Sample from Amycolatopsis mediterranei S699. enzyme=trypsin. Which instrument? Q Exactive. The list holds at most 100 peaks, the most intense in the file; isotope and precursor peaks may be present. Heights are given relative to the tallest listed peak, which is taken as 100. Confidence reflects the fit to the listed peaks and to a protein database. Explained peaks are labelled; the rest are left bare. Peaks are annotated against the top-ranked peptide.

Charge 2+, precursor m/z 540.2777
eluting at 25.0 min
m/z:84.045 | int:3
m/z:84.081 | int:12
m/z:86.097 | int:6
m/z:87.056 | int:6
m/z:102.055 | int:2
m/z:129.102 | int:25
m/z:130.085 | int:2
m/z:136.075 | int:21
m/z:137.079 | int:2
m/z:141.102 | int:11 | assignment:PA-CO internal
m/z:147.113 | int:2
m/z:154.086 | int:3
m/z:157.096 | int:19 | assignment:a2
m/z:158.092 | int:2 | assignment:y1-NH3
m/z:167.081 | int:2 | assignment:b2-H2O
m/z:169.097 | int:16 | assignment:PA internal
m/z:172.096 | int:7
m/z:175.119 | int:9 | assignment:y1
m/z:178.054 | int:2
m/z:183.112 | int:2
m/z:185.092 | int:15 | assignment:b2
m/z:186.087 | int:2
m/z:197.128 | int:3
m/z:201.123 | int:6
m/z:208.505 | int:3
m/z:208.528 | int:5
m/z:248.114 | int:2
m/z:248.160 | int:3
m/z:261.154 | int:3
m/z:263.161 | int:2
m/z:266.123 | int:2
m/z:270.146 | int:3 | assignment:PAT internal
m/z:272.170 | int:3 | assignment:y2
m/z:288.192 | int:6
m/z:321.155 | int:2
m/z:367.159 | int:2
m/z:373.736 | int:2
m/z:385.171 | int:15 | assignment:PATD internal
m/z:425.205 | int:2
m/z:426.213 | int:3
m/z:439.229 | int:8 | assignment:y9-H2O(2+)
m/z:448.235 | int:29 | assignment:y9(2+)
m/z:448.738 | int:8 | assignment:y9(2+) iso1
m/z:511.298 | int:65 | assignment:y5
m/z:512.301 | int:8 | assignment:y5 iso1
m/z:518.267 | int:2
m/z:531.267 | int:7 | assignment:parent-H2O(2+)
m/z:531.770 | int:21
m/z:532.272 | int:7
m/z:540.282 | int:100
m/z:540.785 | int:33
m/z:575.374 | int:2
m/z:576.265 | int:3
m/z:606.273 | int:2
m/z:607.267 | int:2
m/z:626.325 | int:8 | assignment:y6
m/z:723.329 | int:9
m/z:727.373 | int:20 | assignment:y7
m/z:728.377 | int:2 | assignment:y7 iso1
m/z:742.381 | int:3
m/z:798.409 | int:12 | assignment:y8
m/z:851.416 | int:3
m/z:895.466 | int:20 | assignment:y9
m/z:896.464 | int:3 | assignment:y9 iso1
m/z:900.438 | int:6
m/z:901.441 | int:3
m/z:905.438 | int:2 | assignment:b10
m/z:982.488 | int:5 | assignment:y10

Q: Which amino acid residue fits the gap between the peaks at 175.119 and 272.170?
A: Here the gap is 97.051, a match for proline (P) with its residue mass of 97.053.

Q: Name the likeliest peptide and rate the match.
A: PSPATDPAAPR
Est. probability: 99%

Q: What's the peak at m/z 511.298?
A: Ion y5 is the peak at m/z 511.298: the last 5 residues (PAAPR), charge 1+.

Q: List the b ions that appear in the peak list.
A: b2 and b10.

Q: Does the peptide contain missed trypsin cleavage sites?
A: Zero missed sites.